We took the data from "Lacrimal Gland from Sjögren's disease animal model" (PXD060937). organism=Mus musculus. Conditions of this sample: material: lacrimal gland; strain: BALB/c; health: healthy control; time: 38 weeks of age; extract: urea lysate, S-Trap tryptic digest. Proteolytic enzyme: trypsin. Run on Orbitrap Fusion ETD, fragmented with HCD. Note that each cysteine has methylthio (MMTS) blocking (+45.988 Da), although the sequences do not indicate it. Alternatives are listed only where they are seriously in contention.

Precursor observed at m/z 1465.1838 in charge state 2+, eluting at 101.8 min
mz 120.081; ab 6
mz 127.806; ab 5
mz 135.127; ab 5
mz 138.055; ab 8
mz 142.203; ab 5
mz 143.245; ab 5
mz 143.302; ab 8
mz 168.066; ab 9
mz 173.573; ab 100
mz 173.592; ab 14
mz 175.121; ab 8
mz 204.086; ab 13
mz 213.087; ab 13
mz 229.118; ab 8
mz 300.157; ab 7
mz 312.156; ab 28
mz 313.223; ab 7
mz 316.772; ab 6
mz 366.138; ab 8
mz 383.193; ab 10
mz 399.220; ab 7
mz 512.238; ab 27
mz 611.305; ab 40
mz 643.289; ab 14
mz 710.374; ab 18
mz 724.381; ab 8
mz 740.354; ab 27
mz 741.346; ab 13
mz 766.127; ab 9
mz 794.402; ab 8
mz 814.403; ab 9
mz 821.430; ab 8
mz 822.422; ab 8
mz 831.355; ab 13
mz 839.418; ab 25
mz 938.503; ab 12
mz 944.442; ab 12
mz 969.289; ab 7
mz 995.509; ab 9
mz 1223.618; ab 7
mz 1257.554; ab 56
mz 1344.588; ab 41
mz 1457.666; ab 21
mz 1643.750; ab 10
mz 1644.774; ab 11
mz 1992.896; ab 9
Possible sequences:
#1 VEPDVAEVVGYQWLSPSEATECFLSK (prob. 85%)
Mods: only the fixed ones
Molecular formula: C131H197N29O43S2
Taxon: Mus musculus
Order not shown by the fragments: V1-E2, P3-A6, V9-G10, Y11-Q12, P16-K26
Fragment annotation: 1257.554 y11, 1344.588 y12, 1457.666 y13, 1643.750 y14, 229.118 b2, 611.305 b6, 740.354 b7, 839.418 b8, 995.509 b10, 300.157 internal VAE, 312.156 internal PDV, 383.193 internal PDVA, 512.238 internal PDVAE, 120.081 Imm-F